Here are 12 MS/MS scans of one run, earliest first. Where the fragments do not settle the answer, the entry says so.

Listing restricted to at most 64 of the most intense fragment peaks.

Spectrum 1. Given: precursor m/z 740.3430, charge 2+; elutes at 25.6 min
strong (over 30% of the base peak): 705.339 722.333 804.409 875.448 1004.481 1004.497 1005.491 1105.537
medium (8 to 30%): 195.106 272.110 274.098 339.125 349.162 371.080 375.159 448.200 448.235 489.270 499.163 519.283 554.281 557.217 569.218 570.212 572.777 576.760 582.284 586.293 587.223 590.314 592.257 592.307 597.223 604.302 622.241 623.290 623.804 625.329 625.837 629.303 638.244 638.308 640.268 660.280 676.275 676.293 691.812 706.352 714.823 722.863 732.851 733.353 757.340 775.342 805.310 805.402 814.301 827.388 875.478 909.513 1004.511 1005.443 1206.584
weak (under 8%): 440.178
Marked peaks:
| m/z | ion |
|---|---|
| 448.235 | y4 |
| 519.283 | y5 |
| 590.314 | y6 |
| 705.339 | y7 |
| 804.409 | y8 |
| 875.448 | y9 |
| 1004.497 | y10 |
| 1105.537 | y11 |
| 1206.584 | y12 |
| 274.098 | b3 |
| 676.275 | b7 |
| 775.342 | b8 |
| 638.308 | y13-H2O++ |
| 587.223 | b6-H2O |
| 757.340 | b8-H2O |
Candidate sequences:
1) GESTTEAVDAATAEK	moderate
Observed mass: 1478.671 Da

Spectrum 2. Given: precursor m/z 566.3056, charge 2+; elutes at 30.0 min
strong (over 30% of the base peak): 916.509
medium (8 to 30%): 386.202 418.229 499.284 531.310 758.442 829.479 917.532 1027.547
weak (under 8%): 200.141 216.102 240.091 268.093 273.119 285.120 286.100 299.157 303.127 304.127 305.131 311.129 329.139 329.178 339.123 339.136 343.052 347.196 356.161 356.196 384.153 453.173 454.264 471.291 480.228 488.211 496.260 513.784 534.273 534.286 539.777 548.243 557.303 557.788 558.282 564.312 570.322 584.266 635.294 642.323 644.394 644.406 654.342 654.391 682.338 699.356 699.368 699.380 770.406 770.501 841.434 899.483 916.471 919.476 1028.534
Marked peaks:
| m/z | ion |
|---|---|
| 347.196 | y3 |
| 418.229 | y4 |
| 531.310 | y5 |
| 644.394 | y6 |
| 758.442 | y7 |
| 829.479 | y8 |
| 916.509 | y9 |
| 216.102 | b2 |
| 303.127 | b3 |
| 488.211 | b5 |
| 200.141 | y2-H2O |
| 329.178 | y3-H2O |
| 899.483 | y9-NH3 |
| 1027.547 | y10-NH3 |
| 513.784 | y10-H2O++ |
| 285.120 | b3-H2O |
| 286.100 | b3-NH3 |
| 356.161 | b4-H2O |
| 584.266 | b6-NH3 |
| 557.303 | p-H2O++ |
| 557.788 | p-NH3++ |
| 273.119 | internal-SAN |
| 386.202 | internal-SANL |
Candidate sequences:
1) SQSANLLAEAK	very strong
Molecular formula: C47H82N14O18
Observed mass: 1130.597 Da

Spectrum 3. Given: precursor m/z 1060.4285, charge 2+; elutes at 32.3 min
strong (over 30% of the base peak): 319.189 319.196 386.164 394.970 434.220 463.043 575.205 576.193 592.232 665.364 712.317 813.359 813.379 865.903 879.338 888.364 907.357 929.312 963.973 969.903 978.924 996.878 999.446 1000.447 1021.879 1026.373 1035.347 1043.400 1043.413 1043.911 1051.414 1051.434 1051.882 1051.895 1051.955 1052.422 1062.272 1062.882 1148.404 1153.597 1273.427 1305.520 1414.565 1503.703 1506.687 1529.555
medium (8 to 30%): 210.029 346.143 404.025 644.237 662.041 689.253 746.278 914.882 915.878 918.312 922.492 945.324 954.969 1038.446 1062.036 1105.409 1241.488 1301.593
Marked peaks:
| m/z | ion |
|---|---|
| 319.196 | y3 |
| 434.220 | y4 |
| 712.317 | y6 |
| 813.359 | y7 |
| 999.446 | y8 |
| 1414.565 | y13 |
| 879.338 | y16++ |
| 914.882 | y17++ |
| 592.232 | b5 |
| 346.143 | b3-NH3 |
| 575.205 | b5-NH3 |
| 689.253 | b6-NH3 |
| 746.278 | b7-NH3 |
| 918.312 | b9-NH3 |
| 1051.414 | p-H2O++ |
| 1051.895 | p-NH3++ |
Candidate sequences:
1) QYANDNGGDGEWTYDDATK	moderate
Observed mass: 2118.842 Da

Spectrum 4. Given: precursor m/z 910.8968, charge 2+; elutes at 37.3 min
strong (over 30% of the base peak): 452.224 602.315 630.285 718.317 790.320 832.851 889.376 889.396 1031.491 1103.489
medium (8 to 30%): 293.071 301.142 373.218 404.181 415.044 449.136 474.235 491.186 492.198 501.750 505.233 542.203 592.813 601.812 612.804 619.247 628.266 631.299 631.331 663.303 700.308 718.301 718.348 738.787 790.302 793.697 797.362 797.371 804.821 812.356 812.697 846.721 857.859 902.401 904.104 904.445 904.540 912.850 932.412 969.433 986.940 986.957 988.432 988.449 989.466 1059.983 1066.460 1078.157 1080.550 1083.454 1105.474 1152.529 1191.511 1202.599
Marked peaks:
| m/z | ion |
|---|---|
| 404.181 | y4 |
| 630.285 | y6 |
| 790.320 | y7 |
| 889.376 | y8 |
| 988.449 | y9 |
| 1103.489 | y10 |
| 491.186 | b5 |
| 718.317 | b7 |
| 932.412 | b9 |
| 1031.491 | b10 |
| 1191.511 | b11 |
| 700.308 | b7-H2O |
| 902.401 | p-NH3++ |
Candidate sequences:
1) VSGSC[Carbamidomethyl]NIDVVC[Carbamidomethyl]PEGDGR	strong
Molecular formula: C71H117N23O29S2
Observed mass: 1819.779 Da

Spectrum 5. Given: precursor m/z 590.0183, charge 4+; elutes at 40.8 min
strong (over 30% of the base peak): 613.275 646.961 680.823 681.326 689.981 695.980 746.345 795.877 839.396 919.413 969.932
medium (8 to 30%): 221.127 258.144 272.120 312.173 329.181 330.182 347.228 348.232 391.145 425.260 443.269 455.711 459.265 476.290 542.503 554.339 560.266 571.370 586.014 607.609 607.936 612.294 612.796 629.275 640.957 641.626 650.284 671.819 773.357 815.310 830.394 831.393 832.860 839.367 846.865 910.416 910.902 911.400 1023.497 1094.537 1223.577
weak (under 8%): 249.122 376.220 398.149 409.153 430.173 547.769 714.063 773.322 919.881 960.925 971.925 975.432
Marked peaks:
| m/z | ion |
|---|---|
| 376.220 | y3 |
| 773.357 | y6 |
| 910.416 | y7 |
| 455.711 | y7++ |
| 1023.497 | y8 |
| 1094.537 | y9 |
| 547.769 | y9++ |
| 1223.577 | y10 |
| 612.294 | y10++ |
| 680.823 | y11++ |
| 746.345 | y12++ |
| 795.877 | y13++ |
| 839.396 | y14++ |
| 919.413 | y15++ |
| 613.275 | y15+++ |
| 969.932 | y16++ |
| 646.961 | y16+++ |
| 695.980 | y17+++ |
| 272.120 | b3 |
| 258.144 | y2-NH3 |
| 671.819 | y11-H2O++ |
| 830.394 | y14-H2O++ |
| 910.902 | y15-NH3++ |
| 960.925 | y16-H2O++ |
| 221.127 | internal-FT-CO |
| 249.122 | internal-FT |
| 391.145 | internal-FTC[Carbamidomethyl]-H2O |
| 398.149 | internal-MHE |
| 409.153 | internal-FTC[Carbamidomethyl] |
| 612.796 | y10++ isotope |
| 681.326 | y11++ isotope |
| 911.400 | y15-NH3++ isotope |
Candidate sequences:
1) GDVFTC[Carbamidomethyl]SVMHEALHN[Ammonia-loss]HYTQK	moderate
Observed mass: 2356.044 Da

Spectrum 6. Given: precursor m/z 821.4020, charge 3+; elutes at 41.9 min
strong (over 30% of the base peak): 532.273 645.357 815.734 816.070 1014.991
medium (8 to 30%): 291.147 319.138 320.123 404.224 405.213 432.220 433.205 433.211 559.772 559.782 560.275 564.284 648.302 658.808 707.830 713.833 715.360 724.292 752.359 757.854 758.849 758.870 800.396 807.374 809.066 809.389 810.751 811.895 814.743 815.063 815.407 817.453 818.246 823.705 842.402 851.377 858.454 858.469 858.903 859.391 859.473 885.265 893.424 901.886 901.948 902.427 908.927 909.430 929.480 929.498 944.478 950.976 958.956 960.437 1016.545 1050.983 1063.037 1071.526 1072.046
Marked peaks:
| m/z | ion |
|---|---|
| 532.273 | y5 |
| 645.357 | y6 |
| 319.138 | b3 |
| 432.220 | b4 |
| 560.275 | b5 |
| 559.782 | b10++ |
| 909.430 | b17++ |
| 291.147 | a3 |
| 815.407 | p-H2O+++ |
| 815.734 | p-NH3+++ |
| 816.070 | p-NH3+++ isotope |
Candidate sequences:
1) NGFIQSLKDDPSQSANDLGEAQK	weak
Observed mass: 2461.184 Da

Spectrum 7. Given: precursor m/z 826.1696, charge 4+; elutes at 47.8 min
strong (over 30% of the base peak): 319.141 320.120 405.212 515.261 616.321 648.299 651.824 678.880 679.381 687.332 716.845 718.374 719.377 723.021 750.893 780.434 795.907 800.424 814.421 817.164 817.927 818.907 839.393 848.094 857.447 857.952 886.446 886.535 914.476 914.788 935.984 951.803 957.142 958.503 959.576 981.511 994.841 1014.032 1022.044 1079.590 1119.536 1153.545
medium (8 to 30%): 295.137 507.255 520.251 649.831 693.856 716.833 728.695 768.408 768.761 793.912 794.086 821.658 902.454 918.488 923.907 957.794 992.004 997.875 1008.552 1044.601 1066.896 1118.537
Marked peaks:
| m/z | ion |
|---|---|
| 693.856 | y13++ |
| 935.984 | y18++ |
| 914.476 | y26+++ |
| 957.142 | y27+++ |
| 994.841 | y28+++ |
| 319.141 | b3 |
| 1118.537 | b10 |
| 651.824 | b12++ |
| 821.658 | p-NH3++++ |
| 1119.536 | b10 isotope |
Candidate sequences:
1) NGFIQSLKDDPSQSANVLGEAQKLNDSQ[Deamidated]APK isolated at M+1	very weak
2) N[Deamidated]GFIQSLKDDPSQSANVLGEAQ[Deamidated]KLNDSQAPK	very weak
3) N[Deamidated]GFIQSLKDDPSQSANVLGEAQKLNDSQ[Deamidated]APK	very weak
4) N[Deamidated]GFIQSLKDDPSQSANVLGEAQKLN[Deamidated]DSQAPK	very weak
Observed mass: 3300.649 Da (M+1 peak)

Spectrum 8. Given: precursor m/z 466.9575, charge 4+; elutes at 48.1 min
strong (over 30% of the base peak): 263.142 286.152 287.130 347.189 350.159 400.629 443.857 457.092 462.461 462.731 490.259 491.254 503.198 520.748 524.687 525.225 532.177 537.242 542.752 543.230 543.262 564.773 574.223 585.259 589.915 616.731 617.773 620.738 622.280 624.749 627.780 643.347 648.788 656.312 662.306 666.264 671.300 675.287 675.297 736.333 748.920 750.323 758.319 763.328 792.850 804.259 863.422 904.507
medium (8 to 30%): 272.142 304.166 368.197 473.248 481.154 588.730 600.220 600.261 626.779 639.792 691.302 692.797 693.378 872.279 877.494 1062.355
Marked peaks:
| m/z | ion |
|---|---|
| 304.166 | y2 |
| 490.259 | y4 |
| 904.507 | y8 |
| 564.773 | y10++ |
| 736.333 | y13++ |
| 263.142 | b2 |
| 525.225 | b4 |
| 622.280 | b5 |
| 1062.355 | b9 |
| 286.152 | y2-H2O |
| 287.130 | y2-NH3 |
| 473.248 | y4-NH3 |
| 662.306 | y12-NH3++ |
| 792.850 | y14-H2O++ |
| 462.461 | p-H2O++++ |
Candidate sequences:
1) VYMMPDGETITVSVER with a calcium ion in place of two protons (+37.947 Da) (unlocalised)	strong
Observed mass: 1863.801 Da

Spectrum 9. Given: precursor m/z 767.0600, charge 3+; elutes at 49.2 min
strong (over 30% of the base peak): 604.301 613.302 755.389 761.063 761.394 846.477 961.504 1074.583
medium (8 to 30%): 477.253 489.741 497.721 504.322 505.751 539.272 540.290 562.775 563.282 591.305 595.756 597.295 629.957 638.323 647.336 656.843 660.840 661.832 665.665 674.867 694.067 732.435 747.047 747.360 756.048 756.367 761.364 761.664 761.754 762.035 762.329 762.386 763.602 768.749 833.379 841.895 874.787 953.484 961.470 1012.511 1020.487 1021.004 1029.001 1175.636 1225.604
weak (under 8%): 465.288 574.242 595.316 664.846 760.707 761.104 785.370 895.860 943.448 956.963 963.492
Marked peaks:
| m/z | ion |
|---|---|
| 504.322 | y4 |
| 732.435 | y6 |
| 846.477 | y7 |
| 961.504 | y8 |
| 1074.583 | y9 |
| 1175.636 | y10 |
| 465.288 | b4 |
| 953.484 | b8 |
| 477.253 | b8++ |
| 505.751 | b9++ |
| 562.775 | b10++ |
| 1225.604 | b11 |
| 613.302 | b11++ |
| 841.895 | b15++ |
| 1020.487 | b18++ |
| 664.846 | y12-H2O++ |
| 604.301 | b11-H2O++ |
| 660.840 | b12-H2O++ |
| 833.379 | b15-NH3++ |
| 761.063 | p-H2O+++ |
| 761.394 | p-NH3+++ |
Candidate sequences:
1) IITHP[Oxidation]NFNGNTLDNDIMLIK	weak
2) IITH[Oxidation]PNFNGNTLDNDIMLIK	very weak
The peaks do not settle the modification site.
Observed mass: 2298.158 Da

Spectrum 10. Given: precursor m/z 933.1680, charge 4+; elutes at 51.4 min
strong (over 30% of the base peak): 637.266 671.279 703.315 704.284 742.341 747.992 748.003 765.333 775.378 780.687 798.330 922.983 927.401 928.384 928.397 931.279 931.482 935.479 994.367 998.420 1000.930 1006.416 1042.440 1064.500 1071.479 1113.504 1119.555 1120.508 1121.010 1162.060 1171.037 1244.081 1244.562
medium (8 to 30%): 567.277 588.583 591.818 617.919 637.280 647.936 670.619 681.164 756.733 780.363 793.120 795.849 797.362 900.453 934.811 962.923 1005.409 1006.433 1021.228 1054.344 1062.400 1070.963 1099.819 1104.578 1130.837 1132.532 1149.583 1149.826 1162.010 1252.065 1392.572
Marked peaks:
| m/z | ion |
|---|---|
| 637.266 | y5 |
| 765.333 | y6 |
| 928.397 | y7 |
| 1042.440 | y8 |
| 1070.963 | b20++ |
| 1120.508 | b21++ |
| 780.363 | b22+++ |
| 1005.409 | b19-H2O++ |
| 1121.010 | b21++ isotope |
Candidate sequences:
1) MYFLTAHHC[Carbamidomethyl]GM[Dioxidation]GTASTAASIVVYWNYQNSTC[Carbamidomethyl]R	very weak
2) M[Dioxidation]YFLTAHHC[Carbamidomethyl]GMGTASTAASIVVYWNYQNSTC[Carbamidomethyl]R	very weak
The peaks do not settle the modification site.
Observed mass: 3728.643 Da

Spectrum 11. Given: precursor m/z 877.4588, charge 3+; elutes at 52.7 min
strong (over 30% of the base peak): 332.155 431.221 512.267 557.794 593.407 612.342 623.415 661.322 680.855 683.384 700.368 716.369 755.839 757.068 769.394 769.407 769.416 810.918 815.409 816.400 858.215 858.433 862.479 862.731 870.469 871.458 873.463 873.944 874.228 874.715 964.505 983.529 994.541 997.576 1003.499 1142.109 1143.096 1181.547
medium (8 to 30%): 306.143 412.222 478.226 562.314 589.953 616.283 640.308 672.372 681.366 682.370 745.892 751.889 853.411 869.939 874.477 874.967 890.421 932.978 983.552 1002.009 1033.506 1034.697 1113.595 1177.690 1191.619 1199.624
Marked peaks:
| m/z | ion |
|---|---|
| 512.267 | y4 |
| 682.370 | y6 |
| 769.407 | y7 |
| 870.469 | y8 |
| 983.552 | y9 |
| 1199.624 | y11 |
| 1191.619 | y22++ |
| 1033.506 | b9 |
| 680.855 | b12++ |
| 716.369 | b13++ |
| 332.155 | b3-H2O |
| 431.221 | b4-H2O |
| 661.322 | b6-H2O |
| 557.794 | b10-H2O++ |
| 815.409 | b15-H2O++ |
| 1002.009 | b19-NH3++ |
| 871.458 | p-H2O+++ |
Candidate sequences:
1) TFTVTEKPEVIDASELTSAVTTYK	weak
Observed mass: 2629.355 Da

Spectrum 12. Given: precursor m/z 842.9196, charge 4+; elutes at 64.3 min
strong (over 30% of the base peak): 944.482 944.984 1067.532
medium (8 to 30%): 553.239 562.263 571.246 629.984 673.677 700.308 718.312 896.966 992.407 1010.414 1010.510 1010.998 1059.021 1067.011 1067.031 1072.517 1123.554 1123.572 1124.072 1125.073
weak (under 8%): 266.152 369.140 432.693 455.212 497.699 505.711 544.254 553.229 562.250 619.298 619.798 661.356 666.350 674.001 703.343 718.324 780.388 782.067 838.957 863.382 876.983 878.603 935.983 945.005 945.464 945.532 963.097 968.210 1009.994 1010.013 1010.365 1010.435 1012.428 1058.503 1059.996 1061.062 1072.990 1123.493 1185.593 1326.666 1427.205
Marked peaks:
| m/z | ion |
|---|---|
| 944.482 | y16++ |
| 629.984 | y16+++ |
| 1009.994 | y17++ |
| 673.677 | y17+++ |
| 1067.031 | y18++ |
| 1123.572 | y19++ |
| 571.246 | b5 |
| 718.312 | b6 |
| 1010.414 | b8 |
| 1123.493 | b9 |
| 935.983 | y16-NH3++ |
| 1058.503 | y18-NH3++ |
| 369.140 | b3-NH3 |
| 553.239 | b5-H2O |
| 700.308 | b6-H2O |
| 863.382 | b7-H2O |
| 992.407 | b8-H2O |
| 944.984 | y16++ isotope |
| 1067.532 | y18++ isotope |
| 1124.072 | y19++ isotope |
Candidate sequences:
1) EQQNAFYEILNMPNLNEEQRN[Deamidated]GFIQSLK	weak
2) EQQNAFYEILNMPN[Deamidated]LNEEQRNGFIQSLK	very weak
3) EQQNAFYEILNMPNLN[Deamidated]EEQRNGFIQSLK	very weak
4) EQQNAFYEILNMPNLNEEQRNGFIQ[Deamidated]SLK	very weak
The peaks do not settle the modification site.
Observed mass: 3367.649 Da

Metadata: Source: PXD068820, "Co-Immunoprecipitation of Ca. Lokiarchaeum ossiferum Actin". The sample originates from Candidatus Lokiarchaeum ossiferum. Sample details: material: formaldehyde-crosslinked cell lysate; treatment: anti-Lokiactin antibody pull-down; extract: immunoprecipitation, on-bead digest. The peptides result from digestion with trypsin. Instrument used: timsTOF HT.